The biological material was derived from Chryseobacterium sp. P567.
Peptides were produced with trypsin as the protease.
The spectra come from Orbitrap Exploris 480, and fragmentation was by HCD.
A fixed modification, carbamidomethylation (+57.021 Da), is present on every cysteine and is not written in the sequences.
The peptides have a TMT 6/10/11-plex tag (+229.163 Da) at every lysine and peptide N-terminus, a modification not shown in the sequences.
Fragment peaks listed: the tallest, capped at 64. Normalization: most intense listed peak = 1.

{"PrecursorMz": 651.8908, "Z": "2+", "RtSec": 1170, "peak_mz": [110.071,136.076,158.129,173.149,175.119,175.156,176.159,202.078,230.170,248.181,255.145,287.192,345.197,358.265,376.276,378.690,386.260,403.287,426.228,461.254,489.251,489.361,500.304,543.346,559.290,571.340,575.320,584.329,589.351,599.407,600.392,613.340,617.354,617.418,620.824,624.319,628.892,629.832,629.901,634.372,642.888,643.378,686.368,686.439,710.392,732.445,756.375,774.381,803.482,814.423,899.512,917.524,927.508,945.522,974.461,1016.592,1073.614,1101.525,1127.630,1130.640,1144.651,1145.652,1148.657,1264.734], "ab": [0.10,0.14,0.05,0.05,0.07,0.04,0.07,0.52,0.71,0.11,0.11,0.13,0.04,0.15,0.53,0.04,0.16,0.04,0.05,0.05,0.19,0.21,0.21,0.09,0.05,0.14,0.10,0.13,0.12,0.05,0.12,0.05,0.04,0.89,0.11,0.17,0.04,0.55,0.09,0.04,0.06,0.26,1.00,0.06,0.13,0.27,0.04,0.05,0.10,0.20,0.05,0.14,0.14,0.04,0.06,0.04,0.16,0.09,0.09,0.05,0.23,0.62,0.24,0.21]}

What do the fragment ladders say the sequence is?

A precursor at m/z 651.8908 with charge 2+ means a neutral mass of 1301.767 Da.

Starting from water plus a proton (19.018), the y series reads from the C-terminus:
y1 376.276: +357.258 = K(+229.16)
y2 489.361: +113.085 = L/I
y3 617.418: +128.057 = Q
y4 732.445: +115.027 = possibly D
y5 803.482: +71.037 = A
y6 917.524: +114.042 = N
y7 1016.592: +99.068 = V
Last y ion to MH+: 286.18 = G with the terminal +229.16

b series, read from the N-terminus, beginning at a proton (1.007):
b1 287.192: +286.185 = G with the terminal +229.16
b2 386.260: +99.068 = V
b3 500.304: +114.044 = N
b4 571.340: +71.036 = A
b5 686.368: +115.028 = possibly D
b6 814.423: +128.055 = Q
b7 927.508: +113.085 = L/I
From the last b ion to the whole peptide (MH+, less water): 357.26 = K(+229.16)

The steps fix GVNA<115.028>QLK, where a mass stands for residues that they leave open. I and L are not distinguished.

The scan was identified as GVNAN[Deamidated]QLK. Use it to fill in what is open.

Gap 115.028 -> N[Deamidated] (115.027)
Calculated mass 1301.771 Da; observed 1301.767 Da.

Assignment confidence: high
Assignments: b_5 686.368, y_3 617.418, cleaved tag 230.170, y_1 376.276, y_4 732.445, parent-17^2 643.378, b_3 500.304, y_2 489.361, b_6 814.423, b_2 386.260, a_2 358.265, b_4 571.340, y_6 917.524, b_7 927.508, b_1 287.192, y_3-17 600.392, y_5 803.482, a_4 543.346, parent-18^2 642.888, a_7 899.512, y_3-18 599.407, y_7 1016.592